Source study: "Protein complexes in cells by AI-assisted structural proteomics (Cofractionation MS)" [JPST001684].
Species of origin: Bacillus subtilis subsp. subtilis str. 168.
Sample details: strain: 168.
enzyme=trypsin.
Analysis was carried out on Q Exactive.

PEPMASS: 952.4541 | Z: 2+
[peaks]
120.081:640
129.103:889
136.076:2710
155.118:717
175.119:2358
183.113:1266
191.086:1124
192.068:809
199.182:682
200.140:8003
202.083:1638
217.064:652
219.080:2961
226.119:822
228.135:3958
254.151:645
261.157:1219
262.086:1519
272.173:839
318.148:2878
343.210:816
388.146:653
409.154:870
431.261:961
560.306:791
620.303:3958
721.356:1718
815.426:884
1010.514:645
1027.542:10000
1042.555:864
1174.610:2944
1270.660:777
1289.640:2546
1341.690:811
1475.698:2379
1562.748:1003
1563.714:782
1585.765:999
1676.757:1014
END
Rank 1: NINSGEDFPEQLEE(+14.02)LR (confidence 0.85)
Precursor mass error: -1.2 ppm; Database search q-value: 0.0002; Protein match: Uncharacterized protein YvbT (yvbT, O32254); Protein positions: 130-145; Taxon: Bacillus subtilis; Precursor neutral mass: 1902.894 Da
Ion assignments: 175.119 (y1), 431.261 (y3), 560.306 (y4), 1027.542 (y8), 1174.610 (y9), 1289.640 (y10), 1475.698 (y12), 1562.748 (y13), 228.135 (b2), 1010.514 (y8-NH3), 200.140 (a2), 202.083 (NS internal), 388.146 (NSGE internal), 120.081 (imm F)